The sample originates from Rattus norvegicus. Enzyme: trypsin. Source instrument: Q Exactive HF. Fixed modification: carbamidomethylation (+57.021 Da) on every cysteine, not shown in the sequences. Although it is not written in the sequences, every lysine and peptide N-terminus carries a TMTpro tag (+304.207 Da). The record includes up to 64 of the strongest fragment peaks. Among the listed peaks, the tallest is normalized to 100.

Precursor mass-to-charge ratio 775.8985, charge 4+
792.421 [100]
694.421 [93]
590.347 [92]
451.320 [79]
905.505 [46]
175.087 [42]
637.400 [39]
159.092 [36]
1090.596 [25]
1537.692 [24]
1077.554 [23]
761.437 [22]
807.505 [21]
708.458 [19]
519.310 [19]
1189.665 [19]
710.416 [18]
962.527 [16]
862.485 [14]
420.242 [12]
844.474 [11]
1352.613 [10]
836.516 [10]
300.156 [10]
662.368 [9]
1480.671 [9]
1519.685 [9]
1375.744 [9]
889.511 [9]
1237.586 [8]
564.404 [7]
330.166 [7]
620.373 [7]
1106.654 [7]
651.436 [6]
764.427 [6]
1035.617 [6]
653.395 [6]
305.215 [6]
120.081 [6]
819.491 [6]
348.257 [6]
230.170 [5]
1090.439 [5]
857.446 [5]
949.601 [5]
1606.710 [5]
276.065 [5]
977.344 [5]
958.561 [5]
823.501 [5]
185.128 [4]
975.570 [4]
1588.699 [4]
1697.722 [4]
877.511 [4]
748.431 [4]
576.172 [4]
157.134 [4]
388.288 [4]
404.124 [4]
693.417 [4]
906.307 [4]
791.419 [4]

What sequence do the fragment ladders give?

Converting the precursor at m/z 775.8985 (4+) to neutral mass gives 3099.565 Da.

The y-ion series, read from the C-terminus, with a start of 19.018 (water plus a proton):
y1 451.320: +432.302 = K(+304.21)
y2 637.400: +186.080 = W
y3 694.421: +57.021 = G
y4 807.505: +113.084 = L/I
y6 1035.617: +228.112 = possibly D + L/I, or E + V, or M + P (order not shown)
y7 1106.654: +71.037 = A
Last y -> MH+ (whole peptide): 1993.92 = a stretch of undetermined residues

For the b series, read from the N-terminus and start from a proton (1.007):
b1 420.242: +419.235 = D with the terminal +304.21
b2 519.310: +99.068 = V
b3 590.347: +71.037 = A
b(n) 792.421: +202.074 = possibly A + M, or D + S (order not shown)
b(n) 905.505: +113.084 = L/I
b(n) 962.527: +57.022 = G
b(n) 1077.554: +115.027 = D
b(n) 1237.586: +160.032 = C(+57.02)
b(n) 1352.613: +115.027 = D
b(n) 1480.671: +128.058 = Q
b(n) 1537.692: +57.021 = G
b(n) 1697.722: +160.030 = C(+57.02)

From b 1697.722, y 1106.654 and the neutral mass: 297.20 = a stretch of undetermined residues

That gives DVA(202.074 Da)LGDCDQGC(297.20 Da)A(228.112 Da)LGWK; these steps do not settle the rest. L is written for L/I.

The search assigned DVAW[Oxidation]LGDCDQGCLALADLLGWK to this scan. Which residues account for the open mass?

W[Oxidation] weighs 202.074, for the gap of 202.074.
LAL weighs 297.205, for the gap of 297.20.
DL weighs 228.111, for the gap of 228.112.
Total: 3099.565 Da calculated, 3099.565 Da from the precursor.

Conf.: highly likely
Explained peaks: 451.320 -> y1 | 637.400 -> y2 | 694.421 -> y3 | 807.505 -> y4 | 1035.617 -> y6 | 1106.654 -> y7 | 420.242 -> b1 | 519.310 -> b2 | 590.347 -> b3 | 792.421 -> b4 | 905.505 -> b5 | 962.527 -> b6 | 1077.554 -> b7 | 1237.586 -> b8 | 1352.613 -> b9 | 1480.671 -> b10 | 1537.692 -> b11 | 1697.722 -> b12 | 620.373 -> y2-NH3 | 1519.685 -> b11-H2O | 764.427 -> a4 | 877.511 -> a5 | 157.134 -> int(LA-CO) | 185.128 -> int(LA) | 276.065 -> int(DC) | 300.156 -> int(LAD) | 404.124 -> int(CDQ) | 159.092 -> Imm-W | 305.215 -> tag ion